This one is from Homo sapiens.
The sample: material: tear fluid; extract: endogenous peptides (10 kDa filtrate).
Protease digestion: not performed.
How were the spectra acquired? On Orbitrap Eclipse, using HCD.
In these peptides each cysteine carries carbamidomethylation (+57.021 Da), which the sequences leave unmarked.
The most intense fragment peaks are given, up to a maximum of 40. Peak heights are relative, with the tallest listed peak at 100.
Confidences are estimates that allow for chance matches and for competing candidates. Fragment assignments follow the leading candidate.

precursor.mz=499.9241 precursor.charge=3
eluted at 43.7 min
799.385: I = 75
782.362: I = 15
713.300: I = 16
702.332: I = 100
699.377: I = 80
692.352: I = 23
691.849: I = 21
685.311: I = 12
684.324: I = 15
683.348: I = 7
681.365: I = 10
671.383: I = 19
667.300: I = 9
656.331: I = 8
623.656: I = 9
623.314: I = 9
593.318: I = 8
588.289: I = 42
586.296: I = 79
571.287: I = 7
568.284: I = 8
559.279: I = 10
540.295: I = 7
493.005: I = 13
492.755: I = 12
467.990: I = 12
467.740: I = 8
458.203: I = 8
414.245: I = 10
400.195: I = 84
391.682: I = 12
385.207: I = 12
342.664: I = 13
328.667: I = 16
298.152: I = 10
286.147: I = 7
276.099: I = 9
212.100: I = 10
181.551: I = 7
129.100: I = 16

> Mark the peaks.
276.10 (y(2) +CP); 588.29 (y(5) +GRV); 702.33 (y(6) +N); 799.39 (y(7) +P); 400.20 (y(7)++); 414.25 (b(3) +KWV); 586.30 (b(5) +GD); 699.38 (b(6) +L); 691.85 (b(12)++); 685.31 (y(6)-NH3); 782.36 (y(7)-NH3); 391.68 (y(7)-NH3++); 298.15 (b(2)-NH3); 568.28 (b(5)-H2O); 681.37 (b(6)-H2O); 671.38 (a(6)); 212.10 (int(PN)); 385.21 (int(VGDL)); 458.20 (int(WVGD)); 684.32 (int(PNGRVC)); 692.35 (b(12)++ isotope)

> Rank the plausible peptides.
1) KWVGDLPNGRVCP (prob. 0.99)

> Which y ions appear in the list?
y2, y5, y6 and y7.

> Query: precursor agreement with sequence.
The error is -3.6 ppm relative to the theoretical m/z of 499.9259.

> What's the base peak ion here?
mz=702.332; ion=y(6); description=the last 6 residues (NGRVCP), charge 1+

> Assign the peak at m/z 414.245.
m/z 414.245 is due to b(3), that is, the first 3 residues (KWV), charge 1+.